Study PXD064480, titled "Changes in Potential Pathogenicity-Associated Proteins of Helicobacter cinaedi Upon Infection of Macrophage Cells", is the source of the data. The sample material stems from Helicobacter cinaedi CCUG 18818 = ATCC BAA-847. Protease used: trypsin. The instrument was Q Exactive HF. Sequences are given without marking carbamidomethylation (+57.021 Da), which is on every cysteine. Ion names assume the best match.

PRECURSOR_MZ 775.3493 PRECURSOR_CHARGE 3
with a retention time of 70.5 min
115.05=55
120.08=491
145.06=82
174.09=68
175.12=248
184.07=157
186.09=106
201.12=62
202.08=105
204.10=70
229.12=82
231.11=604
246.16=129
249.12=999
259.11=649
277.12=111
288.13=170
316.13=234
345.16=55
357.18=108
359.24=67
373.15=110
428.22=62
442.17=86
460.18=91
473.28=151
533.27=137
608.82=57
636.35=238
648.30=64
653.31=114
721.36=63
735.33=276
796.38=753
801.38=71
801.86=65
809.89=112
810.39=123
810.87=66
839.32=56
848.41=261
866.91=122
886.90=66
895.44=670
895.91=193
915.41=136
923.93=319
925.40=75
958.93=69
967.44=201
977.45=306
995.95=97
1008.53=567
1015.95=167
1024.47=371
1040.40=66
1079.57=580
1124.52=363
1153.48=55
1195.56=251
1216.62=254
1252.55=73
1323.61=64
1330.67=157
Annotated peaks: 175.12 = y1 | 246.16 = y2 | 359.24 = y3 | 473.28 = y4 | 636.35 = y5 | 796.38 = y6 | 895.44 = y7 | 1008.53 = y8 | 1079.57 = y9 | 1216.62 = y10 | 608.82 = y10^2+ | 1330.67 = y11 | 809.89 = y13^2+ | 866.91 = y14^2+ | 923.93 = y16^2+ | 967.44 = y17^2+ | 995.95 = y18^2+ | 1024.47 = y19^2+ | 277.12 = b2 | 721.36 = y12-NH3^2+ | 801.38 = y13-NH3^2+ | 886.90 = y15-NH3^2+ | 915.41 = y16-NH3^2+ | 958.93 = y17-NH3^2+ | 1015.95 = y19-NH3^2+ | 259.11 = b2-H2O | 316.13 = b3-H2O | 373.15 = b4-H2O | 460.18 = b5-H2O | 249.12 = a2 | 115.05 = internal-GG | 145.06 = internal-GS | 184.07 = internal-GGS-H2O | 202.08 = internal-GGS | 120.08 = imm. F | 810.39 = y13^2+ M+1
Assignment: EFGGSGGNCQNHALVCYNIAR
Posterior probability: 0.99
Could also be: none found
Modified residues: only the fixed ones
Backbone bonds with an ion: 17 of 20
Protein: Acyl-CoA dehydrogenase (HCBAA847_0506, A0AAI8QGJ6)
Residues: 53-73
Residues the ladder does not order: E1-F2, C9-Q10